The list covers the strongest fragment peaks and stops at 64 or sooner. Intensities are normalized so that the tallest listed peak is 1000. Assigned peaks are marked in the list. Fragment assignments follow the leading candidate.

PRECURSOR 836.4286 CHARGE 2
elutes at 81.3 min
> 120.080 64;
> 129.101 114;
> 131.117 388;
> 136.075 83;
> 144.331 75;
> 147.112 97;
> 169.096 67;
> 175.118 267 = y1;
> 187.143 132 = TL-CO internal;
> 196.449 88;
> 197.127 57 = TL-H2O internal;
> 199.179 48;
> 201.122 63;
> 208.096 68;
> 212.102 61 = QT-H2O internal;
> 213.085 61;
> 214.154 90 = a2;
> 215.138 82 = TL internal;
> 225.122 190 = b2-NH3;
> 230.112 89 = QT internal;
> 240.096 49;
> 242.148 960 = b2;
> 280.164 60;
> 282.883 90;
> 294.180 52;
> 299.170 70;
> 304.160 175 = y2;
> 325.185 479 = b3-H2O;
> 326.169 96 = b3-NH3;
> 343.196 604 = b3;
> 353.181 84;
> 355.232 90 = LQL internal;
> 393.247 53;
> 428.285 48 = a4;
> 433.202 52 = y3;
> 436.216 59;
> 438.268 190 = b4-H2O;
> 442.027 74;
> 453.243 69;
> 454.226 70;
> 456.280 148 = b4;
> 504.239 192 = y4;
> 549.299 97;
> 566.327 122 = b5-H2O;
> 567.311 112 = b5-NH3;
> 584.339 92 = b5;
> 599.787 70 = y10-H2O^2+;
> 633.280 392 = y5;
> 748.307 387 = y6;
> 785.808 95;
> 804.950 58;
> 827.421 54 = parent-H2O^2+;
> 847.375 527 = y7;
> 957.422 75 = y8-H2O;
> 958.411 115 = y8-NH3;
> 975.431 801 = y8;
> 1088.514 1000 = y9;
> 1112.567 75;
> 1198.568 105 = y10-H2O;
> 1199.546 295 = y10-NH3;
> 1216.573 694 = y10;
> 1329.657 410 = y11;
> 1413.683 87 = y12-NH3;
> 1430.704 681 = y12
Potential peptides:
1. IQTLQLQVDEAEER, probability 99%
Molecular formula: C70H118N20O27
Precursor mass error: -2.9 ppm
Backbone bonds with an ion: 12 of 13
From protein: Tropomyosin 4b (tpm4b, A0A671YX44)
Protein positions: 14-27
Organism: Sparus aurata
Neutral mass: 1670.843 Da

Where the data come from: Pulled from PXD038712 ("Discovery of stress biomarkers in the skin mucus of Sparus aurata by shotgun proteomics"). The sample was obtained from Sparus aurata. Sample conditions: material: skin mucus; treatment: hypoxia. Digestion of the proteins employed trypsin. Mass spectrometer used: Q Exactive.